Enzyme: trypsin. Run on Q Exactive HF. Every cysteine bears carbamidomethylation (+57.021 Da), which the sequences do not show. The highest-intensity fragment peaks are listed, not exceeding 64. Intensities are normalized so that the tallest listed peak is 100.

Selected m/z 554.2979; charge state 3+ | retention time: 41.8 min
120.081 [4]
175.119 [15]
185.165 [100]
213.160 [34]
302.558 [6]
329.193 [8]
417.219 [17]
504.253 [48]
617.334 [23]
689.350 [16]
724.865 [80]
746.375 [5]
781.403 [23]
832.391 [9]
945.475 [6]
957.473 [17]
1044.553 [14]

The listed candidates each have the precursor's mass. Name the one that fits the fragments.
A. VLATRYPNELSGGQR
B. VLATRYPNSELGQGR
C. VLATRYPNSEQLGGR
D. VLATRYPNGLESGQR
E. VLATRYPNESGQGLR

Candidate A.

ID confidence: confident, 99%
Fragment ions:
ion	m/z
y1	175.119
a2	185.165
b2	213.160
internal ATR	329.193
y4	417.219
y5	504.253
y6	617.334
y12^2+	689.350
y13^2+	724.865
y7	746.375
y14^2+	781.403
y9	957.473
b9	1044.553